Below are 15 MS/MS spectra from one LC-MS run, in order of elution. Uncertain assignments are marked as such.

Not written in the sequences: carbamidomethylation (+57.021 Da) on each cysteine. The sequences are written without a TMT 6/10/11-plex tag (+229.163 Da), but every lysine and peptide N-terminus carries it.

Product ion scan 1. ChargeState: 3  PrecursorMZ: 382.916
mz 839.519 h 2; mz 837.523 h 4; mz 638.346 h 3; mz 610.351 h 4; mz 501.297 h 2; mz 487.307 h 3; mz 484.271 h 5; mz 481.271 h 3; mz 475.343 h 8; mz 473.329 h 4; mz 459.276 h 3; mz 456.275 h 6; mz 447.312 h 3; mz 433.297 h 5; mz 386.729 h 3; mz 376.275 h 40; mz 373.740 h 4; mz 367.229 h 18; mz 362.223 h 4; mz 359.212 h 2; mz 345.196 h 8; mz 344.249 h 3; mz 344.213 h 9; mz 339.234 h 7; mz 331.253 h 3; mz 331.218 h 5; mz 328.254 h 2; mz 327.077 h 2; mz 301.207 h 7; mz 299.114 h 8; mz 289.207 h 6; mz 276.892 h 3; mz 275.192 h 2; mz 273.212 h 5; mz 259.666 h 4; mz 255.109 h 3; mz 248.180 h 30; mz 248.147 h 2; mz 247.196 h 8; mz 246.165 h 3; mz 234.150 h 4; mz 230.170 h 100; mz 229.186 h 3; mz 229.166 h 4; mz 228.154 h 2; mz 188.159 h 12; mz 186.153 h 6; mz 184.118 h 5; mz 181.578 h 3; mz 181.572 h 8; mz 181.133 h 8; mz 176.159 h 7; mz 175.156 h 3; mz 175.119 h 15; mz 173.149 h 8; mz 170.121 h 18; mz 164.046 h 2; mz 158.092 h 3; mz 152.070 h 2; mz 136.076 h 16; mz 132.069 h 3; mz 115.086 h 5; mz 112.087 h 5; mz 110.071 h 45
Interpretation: no peptide assigned

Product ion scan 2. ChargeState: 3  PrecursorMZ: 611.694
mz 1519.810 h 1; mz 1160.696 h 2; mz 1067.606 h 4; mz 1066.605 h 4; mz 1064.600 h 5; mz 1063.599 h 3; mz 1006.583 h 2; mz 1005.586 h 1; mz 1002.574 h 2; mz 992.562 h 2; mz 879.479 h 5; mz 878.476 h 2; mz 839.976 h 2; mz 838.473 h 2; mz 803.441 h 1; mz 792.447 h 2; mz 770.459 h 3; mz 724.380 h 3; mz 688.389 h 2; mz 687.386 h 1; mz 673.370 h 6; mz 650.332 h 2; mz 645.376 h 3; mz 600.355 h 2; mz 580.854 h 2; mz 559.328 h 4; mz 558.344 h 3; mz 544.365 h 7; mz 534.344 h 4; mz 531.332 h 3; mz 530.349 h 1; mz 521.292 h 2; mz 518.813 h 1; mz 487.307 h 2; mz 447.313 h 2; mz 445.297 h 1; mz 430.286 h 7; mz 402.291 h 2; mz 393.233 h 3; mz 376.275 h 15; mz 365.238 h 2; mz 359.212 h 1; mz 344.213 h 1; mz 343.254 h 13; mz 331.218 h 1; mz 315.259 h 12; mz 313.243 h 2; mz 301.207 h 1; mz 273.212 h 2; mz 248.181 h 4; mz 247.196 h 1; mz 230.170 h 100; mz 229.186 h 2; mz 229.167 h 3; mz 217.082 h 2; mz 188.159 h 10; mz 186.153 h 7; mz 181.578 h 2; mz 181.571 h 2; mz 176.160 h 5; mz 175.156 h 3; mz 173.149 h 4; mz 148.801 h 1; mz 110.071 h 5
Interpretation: LSENPSENKK (medium, 65%)
Labelled peaks: 230.17 cleaved tag, 315.26 a1, 343.25 b1, 376.28 y1, 402.29 a2, 430.29 b2, 531.33 a3, 559.33 b3, 580.85 y6++, 645.38 a4, 673.37 b4, 1160.70 y6
Another precursor seems to contribute: ISGAEGTK, charge 2, m/z 610.87; its peaks: 487.31 b3, 534.34 y3, 558.34 b4, 687.39 b5, 878.48 y7

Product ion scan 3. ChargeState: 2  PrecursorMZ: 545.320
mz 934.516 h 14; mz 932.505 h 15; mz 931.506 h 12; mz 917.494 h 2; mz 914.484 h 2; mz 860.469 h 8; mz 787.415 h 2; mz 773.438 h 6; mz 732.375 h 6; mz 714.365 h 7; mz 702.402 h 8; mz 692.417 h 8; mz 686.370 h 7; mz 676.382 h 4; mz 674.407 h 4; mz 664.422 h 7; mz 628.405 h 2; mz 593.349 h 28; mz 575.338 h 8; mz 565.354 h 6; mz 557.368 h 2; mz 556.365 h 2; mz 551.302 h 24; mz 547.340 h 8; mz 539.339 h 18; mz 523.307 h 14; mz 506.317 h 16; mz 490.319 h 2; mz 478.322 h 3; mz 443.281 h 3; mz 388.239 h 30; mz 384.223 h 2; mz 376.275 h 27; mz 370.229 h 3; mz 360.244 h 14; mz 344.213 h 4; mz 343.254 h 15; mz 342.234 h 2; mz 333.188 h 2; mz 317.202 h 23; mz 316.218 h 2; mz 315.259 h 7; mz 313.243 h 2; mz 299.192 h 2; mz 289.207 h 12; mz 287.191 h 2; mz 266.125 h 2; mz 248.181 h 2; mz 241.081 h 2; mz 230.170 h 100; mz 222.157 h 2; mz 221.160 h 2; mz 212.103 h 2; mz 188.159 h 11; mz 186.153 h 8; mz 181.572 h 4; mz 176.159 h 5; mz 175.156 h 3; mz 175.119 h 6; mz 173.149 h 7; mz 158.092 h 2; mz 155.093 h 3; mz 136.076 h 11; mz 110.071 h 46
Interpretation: no peptide assigned

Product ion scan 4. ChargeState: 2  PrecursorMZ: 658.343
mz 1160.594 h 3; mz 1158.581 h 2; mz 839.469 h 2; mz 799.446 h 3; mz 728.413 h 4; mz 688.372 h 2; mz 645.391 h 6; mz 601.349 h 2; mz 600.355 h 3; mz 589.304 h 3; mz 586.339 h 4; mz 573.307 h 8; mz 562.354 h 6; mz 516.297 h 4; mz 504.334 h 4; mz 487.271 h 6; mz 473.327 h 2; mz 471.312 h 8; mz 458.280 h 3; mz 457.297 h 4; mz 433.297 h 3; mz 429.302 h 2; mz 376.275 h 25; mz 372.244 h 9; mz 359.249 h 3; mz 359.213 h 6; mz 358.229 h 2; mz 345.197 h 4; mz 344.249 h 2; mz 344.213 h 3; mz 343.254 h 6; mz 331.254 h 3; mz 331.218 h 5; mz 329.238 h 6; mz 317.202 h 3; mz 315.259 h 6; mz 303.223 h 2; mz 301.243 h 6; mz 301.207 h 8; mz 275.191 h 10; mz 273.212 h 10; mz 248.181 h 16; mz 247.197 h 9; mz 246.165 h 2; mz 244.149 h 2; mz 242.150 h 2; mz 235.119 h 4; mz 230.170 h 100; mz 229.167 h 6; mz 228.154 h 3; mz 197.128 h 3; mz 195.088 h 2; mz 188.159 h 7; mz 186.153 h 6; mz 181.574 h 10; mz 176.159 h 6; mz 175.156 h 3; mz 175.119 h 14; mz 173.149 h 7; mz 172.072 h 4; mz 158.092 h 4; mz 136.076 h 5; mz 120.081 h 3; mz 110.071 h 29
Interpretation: no confident match

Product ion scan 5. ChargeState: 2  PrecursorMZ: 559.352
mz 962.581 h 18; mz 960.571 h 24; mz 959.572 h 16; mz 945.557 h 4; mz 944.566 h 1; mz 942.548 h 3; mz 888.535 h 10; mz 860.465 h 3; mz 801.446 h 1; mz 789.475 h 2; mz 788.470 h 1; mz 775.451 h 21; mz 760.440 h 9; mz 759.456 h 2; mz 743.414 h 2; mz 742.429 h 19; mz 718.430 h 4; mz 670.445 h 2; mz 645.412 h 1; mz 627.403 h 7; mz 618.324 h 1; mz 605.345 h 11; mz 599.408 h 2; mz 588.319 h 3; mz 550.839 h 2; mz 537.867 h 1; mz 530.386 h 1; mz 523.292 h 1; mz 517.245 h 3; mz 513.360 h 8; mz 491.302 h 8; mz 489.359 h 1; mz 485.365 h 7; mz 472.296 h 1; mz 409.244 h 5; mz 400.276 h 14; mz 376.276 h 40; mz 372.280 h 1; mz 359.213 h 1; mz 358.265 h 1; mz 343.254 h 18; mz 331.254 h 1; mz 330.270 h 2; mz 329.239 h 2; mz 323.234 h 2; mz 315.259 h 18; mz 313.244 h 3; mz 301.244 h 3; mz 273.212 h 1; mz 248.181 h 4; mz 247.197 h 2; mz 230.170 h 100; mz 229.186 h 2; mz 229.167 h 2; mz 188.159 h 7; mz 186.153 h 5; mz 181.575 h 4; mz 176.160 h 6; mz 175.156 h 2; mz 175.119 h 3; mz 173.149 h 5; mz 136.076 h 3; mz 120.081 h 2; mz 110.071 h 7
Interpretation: no confident match

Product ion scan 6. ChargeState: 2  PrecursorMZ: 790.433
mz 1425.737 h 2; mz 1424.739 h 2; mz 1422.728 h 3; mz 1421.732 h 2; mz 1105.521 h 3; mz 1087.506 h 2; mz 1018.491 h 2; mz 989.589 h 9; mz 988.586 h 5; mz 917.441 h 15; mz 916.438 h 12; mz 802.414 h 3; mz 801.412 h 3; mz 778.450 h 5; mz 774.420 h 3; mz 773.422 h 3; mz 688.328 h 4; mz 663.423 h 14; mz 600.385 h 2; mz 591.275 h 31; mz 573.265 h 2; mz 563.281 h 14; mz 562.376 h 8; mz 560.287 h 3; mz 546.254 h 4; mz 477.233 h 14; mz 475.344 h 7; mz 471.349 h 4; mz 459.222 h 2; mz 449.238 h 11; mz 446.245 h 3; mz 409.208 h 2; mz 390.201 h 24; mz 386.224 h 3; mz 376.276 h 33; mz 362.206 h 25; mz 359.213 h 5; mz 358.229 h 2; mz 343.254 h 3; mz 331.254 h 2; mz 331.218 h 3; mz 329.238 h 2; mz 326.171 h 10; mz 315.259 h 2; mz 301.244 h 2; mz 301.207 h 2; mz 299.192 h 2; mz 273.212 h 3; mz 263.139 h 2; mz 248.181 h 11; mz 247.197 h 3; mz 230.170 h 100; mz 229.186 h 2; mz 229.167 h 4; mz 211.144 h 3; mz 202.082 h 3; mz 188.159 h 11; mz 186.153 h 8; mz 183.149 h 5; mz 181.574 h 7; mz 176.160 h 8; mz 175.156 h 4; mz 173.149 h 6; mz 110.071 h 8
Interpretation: unassigned
Several fragments fit a peptide of similar m/z: CSNPLDTSVK, charge 2, m/z 789.93; its peaks: 376.28 y1, 475.34 y2, 477.23 b2, 562.38 y3, 591.28 b3, 663.42 y4, 688.33 b4, 778.45 y5, 801.41 b5, 916.44 b6, 988.59 y7

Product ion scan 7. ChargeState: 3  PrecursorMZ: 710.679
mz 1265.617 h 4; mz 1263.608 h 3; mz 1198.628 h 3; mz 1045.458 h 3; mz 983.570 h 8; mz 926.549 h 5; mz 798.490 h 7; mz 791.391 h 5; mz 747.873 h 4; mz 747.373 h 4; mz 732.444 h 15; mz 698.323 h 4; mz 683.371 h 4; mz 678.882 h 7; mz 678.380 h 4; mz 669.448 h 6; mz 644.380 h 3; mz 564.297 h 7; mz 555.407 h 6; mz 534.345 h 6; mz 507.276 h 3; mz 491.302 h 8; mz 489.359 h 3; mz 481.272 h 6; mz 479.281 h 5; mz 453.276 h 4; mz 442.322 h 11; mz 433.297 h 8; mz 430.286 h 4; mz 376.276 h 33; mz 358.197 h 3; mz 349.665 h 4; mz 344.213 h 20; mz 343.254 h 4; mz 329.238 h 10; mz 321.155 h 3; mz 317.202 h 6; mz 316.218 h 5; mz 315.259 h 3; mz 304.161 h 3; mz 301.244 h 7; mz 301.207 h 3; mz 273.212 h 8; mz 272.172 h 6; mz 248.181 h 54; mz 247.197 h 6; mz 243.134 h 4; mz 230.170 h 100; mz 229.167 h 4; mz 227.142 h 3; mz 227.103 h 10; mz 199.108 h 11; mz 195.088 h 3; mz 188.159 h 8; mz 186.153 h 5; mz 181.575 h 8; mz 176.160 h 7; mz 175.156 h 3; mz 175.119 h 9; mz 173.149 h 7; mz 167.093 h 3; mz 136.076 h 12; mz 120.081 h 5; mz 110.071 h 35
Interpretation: not identified

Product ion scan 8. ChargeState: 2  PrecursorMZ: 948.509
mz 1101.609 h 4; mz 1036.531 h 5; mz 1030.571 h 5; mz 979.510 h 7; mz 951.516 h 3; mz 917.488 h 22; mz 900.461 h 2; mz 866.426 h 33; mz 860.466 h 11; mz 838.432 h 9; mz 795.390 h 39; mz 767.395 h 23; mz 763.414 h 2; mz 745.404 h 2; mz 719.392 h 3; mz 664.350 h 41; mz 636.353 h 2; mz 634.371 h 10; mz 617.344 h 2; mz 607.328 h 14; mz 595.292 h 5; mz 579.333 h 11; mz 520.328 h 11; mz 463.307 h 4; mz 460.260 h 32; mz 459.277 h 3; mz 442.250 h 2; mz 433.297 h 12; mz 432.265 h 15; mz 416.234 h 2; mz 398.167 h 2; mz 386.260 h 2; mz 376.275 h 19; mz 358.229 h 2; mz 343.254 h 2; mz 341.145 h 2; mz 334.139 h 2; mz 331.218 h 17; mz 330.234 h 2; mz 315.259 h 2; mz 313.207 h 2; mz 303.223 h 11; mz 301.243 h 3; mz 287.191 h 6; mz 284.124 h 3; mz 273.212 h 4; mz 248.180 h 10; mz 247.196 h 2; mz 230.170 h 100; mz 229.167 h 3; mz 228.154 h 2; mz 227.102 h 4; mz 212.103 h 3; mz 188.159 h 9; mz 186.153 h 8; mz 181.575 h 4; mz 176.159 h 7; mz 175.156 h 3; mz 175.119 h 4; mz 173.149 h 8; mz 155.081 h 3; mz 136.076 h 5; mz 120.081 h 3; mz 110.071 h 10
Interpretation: unassigned

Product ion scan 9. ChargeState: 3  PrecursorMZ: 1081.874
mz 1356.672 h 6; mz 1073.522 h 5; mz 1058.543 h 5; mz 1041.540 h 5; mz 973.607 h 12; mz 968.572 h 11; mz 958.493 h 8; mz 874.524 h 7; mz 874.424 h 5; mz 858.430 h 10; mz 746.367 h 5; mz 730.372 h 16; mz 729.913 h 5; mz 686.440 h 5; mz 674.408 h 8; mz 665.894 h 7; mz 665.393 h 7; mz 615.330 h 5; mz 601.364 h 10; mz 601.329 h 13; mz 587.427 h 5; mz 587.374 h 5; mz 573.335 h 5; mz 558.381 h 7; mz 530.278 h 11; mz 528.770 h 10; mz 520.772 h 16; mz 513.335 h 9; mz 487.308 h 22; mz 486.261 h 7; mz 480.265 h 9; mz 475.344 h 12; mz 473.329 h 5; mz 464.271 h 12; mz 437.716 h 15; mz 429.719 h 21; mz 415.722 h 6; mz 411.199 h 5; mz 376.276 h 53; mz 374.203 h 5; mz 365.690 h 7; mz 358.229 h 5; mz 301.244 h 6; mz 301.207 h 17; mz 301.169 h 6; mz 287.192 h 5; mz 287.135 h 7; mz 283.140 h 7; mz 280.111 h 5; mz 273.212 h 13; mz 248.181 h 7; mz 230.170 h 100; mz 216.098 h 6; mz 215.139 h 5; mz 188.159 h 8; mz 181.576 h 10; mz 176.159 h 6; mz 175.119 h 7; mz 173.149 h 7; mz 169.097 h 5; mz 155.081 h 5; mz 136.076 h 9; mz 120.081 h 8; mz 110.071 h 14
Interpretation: none found

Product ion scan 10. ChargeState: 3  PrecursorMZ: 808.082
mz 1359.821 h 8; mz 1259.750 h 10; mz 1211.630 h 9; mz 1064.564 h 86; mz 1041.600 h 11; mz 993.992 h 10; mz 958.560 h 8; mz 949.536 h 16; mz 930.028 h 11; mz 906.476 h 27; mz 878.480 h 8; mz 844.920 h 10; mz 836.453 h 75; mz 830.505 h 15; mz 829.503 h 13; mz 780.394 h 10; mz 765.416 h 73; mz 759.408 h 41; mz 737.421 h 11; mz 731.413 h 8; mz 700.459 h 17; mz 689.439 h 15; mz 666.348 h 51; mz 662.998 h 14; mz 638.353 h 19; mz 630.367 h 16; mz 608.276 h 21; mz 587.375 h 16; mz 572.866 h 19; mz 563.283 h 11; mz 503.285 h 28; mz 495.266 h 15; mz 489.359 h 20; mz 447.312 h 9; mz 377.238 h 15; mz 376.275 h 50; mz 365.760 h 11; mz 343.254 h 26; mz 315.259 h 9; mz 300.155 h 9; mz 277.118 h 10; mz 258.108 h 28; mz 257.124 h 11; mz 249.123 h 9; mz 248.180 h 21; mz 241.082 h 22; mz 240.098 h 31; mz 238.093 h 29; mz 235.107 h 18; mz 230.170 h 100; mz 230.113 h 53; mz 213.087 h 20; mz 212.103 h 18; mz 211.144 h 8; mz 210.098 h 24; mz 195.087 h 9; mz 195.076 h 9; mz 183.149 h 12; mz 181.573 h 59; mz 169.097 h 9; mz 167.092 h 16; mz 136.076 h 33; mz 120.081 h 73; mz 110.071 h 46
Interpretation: unidentified

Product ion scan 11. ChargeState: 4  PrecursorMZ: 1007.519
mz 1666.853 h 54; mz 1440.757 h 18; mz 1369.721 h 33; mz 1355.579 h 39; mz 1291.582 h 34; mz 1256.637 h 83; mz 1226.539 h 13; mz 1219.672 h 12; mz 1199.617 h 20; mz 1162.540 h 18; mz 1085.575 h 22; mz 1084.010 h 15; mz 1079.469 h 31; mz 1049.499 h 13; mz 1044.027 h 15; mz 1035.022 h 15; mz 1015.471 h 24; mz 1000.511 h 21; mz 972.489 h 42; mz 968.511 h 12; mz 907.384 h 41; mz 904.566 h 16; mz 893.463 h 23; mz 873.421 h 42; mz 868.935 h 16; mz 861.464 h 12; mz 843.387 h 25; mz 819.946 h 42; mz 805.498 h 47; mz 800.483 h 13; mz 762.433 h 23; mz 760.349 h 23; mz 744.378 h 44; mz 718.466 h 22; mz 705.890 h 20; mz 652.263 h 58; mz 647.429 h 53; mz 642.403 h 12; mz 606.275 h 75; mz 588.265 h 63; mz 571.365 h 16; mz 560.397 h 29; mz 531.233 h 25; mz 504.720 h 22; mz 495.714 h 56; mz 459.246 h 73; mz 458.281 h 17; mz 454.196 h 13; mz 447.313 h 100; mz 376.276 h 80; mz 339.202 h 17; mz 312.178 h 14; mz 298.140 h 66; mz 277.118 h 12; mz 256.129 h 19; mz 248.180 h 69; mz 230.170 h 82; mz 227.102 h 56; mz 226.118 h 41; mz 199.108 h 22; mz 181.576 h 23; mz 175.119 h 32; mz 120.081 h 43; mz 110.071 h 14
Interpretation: no confident match

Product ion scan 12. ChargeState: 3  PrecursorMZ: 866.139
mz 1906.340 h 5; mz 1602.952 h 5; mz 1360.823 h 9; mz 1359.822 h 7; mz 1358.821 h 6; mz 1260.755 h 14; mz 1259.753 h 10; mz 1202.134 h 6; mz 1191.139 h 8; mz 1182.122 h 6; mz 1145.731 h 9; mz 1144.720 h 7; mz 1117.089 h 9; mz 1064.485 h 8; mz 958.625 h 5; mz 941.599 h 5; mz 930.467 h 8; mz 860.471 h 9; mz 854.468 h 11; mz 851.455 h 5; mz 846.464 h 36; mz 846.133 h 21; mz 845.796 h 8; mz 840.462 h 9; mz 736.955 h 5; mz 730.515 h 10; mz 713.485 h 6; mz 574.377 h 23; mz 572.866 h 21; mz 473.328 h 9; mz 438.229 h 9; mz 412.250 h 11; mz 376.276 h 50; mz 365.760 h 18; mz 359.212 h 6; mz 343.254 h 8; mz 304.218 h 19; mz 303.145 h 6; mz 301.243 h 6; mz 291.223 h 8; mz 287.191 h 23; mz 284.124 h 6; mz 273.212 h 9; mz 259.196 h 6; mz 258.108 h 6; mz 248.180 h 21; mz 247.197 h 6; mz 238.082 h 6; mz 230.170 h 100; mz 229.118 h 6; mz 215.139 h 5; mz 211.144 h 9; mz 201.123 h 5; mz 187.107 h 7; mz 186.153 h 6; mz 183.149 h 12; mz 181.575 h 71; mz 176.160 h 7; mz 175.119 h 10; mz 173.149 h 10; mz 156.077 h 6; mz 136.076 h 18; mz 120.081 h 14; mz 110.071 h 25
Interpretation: no confident match

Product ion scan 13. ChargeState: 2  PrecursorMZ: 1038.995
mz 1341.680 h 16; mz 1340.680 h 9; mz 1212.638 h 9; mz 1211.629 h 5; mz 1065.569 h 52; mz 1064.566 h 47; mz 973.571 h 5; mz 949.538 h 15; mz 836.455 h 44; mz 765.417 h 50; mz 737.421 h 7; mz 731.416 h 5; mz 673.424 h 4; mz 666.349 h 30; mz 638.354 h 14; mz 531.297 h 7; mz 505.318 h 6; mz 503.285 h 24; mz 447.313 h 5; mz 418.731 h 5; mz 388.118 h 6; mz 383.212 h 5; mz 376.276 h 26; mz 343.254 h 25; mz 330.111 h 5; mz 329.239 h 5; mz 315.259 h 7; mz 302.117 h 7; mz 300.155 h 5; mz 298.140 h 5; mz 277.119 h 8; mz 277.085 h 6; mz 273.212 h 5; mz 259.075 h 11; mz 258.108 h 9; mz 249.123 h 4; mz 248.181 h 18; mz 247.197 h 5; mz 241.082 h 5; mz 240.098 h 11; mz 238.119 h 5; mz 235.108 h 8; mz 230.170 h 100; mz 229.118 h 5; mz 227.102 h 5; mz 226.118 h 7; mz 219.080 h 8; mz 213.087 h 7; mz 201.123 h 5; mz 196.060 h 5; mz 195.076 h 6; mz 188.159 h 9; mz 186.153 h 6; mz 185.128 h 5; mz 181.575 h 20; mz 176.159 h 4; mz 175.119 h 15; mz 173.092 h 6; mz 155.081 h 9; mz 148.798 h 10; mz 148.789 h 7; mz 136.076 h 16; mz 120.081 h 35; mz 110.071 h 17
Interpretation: no peptide assigned

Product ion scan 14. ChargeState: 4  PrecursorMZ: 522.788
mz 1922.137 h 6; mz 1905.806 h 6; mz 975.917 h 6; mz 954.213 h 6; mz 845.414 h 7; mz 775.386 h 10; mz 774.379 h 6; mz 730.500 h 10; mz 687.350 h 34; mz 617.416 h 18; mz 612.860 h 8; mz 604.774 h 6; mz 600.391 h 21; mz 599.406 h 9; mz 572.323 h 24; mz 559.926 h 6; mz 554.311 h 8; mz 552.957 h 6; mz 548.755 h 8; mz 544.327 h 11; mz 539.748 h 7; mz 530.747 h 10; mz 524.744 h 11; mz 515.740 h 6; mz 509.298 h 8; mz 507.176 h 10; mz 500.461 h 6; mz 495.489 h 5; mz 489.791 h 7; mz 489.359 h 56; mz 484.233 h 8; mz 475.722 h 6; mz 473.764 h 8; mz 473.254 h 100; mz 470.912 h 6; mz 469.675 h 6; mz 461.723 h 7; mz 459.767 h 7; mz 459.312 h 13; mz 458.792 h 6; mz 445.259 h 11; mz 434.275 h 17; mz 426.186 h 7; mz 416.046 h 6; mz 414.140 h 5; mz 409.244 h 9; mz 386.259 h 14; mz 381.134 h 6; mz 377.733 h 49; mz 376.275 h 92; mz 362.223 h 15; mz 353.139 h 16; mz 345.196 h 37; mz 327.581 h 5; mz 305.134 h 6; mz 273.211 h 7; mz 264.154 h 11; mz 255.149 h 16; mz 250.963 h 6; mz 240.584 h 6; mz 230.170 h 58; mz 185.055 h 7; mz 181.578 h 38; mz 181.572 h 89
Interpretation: unassigned

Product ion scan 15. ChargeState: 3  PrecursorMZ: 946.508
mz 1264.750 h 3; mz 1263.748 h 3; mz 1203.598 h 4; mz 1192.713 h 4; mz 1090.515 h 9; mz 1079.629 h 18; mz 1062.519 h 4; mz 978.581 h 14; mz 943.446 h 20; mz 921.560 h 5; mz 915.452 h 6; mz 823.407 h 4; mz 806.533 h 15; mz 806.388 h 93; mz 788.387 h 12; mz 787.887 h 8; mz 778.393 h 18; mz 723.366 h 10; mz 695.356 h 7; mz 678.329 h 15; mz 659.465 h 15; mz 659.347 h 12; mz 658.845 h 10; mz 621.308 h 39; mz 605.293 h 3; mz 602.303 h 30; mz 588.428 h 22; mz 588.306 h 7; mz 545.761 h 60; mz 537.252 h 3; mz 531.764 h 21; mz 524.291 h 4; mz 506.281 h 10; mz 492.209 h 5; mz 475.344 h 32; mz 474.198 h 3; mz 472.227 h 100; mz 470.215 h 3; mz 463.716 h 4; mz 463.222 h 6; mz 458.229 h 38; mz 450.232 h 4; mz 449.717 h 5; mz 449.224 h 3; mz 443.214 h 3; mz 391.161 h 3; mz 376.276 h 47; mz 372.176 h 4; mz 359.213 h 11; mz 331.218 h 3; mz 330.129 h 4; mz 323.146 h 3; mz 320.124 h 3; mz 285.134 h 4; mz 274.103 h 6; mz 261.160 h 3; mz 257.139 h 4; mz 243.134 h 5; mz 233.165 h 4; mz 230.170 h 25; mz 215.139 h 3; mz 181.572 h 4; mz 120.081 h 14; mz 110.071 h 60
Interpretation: not identified
Several fragments fit a peptide of similar m/z: EFNGQHFILEEAITGDFALVK, charge 3, m/z 946.18; its peaks: 376.28 y1, 475.34 y2, 506.28 b2, 588.43 y3, 659.47 y4, 806.53 y5, 921.56 y6, 978.58 y7, 1079.63 y8, 1192.71 y9, 1263.75 y10

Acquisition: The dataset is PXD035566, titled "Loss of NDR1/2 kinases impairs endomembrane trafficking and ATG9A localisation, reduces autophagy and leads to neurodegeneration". The sample derives from Mus musculus. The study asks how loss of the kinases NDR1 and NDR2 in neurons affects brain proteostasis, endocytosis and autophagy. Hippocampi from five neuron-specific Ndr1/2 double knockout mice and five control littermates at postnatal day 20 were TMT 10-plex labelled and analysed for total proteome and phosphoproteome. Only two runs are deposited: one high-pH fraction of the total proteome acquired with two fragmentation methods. Hippocampus lysis, trypsin digestion, TMT 10-plex labelling, pooling, C18 cleanup, sequential TiO2/Fe-NTA phosphoenrichment (flow-through for total proteome), high-pH reversed-phase fractionation; DDA on Orbitrap Eclipse with HCD MS2 or SPS MS3. Experimental condition: strain: C57BL/6J background; material: hippocampus; time: postnatal day 20; extract: total proteome (phospho-enrichment flow-through), high-pH reversed-phase fraction; tmt mix: 5 control and 5 Ndr1/2 double knockout hippocampi; fraction: high-pH fraction 4. The peptides result from digestion with trypsin. Acquisition: HCD on Orbitrap Eclipse.